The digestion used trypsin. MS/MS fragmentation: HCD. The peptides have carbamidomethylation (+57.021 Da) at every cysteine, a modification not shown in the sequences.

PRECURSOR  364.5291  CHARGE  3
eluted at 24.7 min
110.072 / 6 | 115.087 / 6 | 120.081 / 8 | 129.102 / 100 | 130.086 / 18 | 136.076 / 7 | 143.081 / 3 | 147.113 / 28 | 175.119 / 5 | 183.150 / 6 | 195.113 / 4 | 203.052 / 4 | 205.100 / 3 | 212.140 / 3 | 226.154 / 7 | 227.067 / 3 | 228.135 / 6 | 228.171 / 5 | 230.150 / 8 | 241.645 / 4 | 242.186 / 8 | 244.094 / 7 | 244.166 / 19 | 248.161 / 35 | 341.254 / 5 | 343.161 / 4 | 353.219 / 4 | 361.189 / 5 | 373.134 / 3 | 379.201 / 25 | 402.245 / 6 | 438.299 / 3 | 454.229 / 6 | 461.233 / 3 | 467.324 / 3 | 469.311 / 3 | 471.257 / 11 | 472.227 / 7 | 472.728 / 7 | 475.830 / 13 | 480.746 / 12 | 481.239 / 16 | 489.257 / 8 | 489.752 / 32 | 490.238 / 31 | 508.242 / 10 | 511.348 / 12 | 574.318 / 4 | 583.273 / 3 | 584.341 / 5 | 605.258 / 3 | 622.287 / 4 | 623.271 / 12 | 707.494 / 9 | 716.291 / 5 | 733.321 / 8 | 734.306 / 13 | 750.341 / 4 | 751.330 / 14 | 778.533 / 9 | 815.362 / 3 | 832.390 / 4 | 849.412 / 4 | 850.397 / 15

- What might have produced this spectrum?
  LKVQDQ[+0.9840]MTK 0.99

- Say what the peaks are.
  129.102 [y1-H2O] | 130.086 [y1-NH3] | 147.113 [y1] | 226.154 [b4-H2O++] | 228.135 [internal VQ] | 228.171 [internal KV] | 230.150 [y2-H2O] | 242.186 [b2] | 244.094 [internal QD] | 248.161 [y2] | 341.254 [b3] | 343.161 [internal VQD] | 361.189 [y3-H2O] | 373.134 [internal QDQ[+0.9840]] | 379.201 [y3] | 469.311 [b4] | 471.257 [internal KVQD] | 480.746 [y8-H2O++] | 481.239 [y8-NH3++] | 489.752 [y8++] | 490.238 [y4-H2O] | 508.242 [y4] | 584.341 [b5] | 605.258 [y5-H2O] | 623.271 [y5] | 733.321 [y6-H2O] | 734.306 [y6-NH3] | 751.330 [y6] | 832.390 [y7-H2O] | 850.397 [y7]

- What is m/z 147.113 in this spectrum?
  Assignment for m/z 147.113: y1, i.e. the last residue (K), charge 1+.